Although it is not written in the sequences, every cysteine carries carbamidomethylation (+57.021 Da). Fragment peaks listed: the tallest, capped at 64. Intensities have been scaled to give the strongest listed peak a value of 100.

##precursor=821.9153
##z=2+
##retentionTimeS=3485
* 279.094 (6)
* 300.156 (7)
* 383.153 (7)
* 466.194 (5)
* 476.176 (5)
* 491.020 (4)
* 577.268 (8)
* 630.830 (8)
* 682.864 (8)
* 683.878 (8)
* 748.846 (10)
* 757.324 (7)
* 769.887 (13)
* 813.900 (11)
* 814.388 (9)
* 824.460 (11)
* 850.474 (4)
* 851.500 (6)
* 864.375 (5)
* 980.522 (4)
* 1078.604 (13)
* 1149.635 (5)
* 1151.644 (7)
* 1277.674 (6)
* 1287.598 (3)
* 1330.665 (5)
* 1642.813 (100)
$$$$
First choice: DYSQAVEAYKEALR, 90%
Mods: none | Matched intensity: 58% | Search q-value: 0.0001 | From protein: Tetratricopeptide repeat-containing protein (SAMN05444388_10994, A0A1M5S280) | Position in protein: 107-120 | Taxon: Flavobacterium johnsoniae
What each peak is: b2 = 279.09, internal AVE = 300.16, b4-H2O = 476.18, y11-NH3++ = 630.83, y12++ = 682.86, y7 = 850.47, b8 = 864.38, y9 = 1078.60, y10 = 1149.64, y11 = 1277.67, precursor = 1642.81

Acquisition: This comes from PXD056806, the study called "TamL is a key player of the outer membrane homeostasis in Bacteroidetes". Sample source (organism): Flavobacterium johnsoniae. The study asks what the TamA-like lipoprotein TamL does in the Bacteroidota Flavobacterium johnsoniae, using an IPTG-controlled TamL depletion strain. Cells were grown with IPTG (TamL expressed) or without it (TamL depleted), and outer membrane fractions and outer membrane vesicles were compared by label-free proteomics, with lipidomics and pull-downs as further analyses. Recorded for this sample: medium: CYE medium. Proteolysis was carried out with trypsin. Instrument used: timsTOF Pro.